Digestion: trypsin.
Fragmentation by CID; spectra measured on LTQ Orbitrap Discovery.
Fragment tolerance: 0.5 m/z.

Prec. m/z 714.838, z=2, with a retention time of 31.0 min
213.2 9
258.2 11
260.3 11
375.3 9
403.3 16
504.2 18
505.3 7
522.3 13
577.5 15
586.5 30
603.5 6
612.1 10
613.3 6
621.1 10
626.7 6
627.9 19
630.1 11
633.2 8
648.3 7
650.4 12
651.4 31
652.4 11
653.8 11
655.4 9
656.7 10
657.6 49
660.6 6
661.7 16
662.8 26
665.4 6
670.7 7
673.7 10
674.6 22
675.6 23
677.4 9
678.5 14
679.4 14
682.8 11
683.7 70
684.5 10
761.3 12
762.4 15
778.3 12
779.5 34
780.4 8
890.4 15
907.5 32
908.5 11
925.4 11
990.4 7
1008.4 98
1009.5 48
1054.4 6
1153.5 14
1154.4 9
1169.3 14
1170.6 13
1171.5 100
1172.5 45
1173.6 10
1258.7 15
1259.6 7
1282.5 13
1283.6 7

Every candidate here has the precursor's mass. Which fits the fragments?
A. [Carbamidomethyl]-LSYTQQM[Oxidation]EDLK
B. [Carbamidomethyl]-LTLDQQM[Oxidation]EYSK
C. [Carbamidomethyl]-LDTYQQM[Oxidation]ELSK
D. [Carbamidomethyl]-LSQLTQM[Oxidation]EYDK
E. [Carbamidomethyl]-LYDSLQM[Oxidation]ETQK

Choice A ([Carbamidomethyl]-LSYTQQM[Oxidation]EDLK).

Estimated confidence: very likely
Peak identities: b2 258.2, y2 260.3, y3 375.3, b3-H2O 403.3, y4 or b4-H2O 504.2, b4 522.3, y9^2+ 586.5, y10^2+ 630.1, b5-NH3 or y5-H2O 633.2, b5 650.4, y5 651.4, y5 isotope 652.4, b6-NH3 or y6-H2O 761.3, y6-NH3 762.4, b6 778.3, y6 779.5, y6 isotope 780.4, y7-NH3 890.4, y7 907.5, y7 isotope 908.5, b7 925.4, y8-H2O 990.4, y8 1008.4, y8 isotope 1009.5, b8 1054.4, y9-H2O 1153.5, y9-H2O isotope 1154.4, y9 1171.5, y9 isotope 1172.5, y10 1258.7, y10 isotope 1259.6, b10 1282.5, b10 isotope 1283.6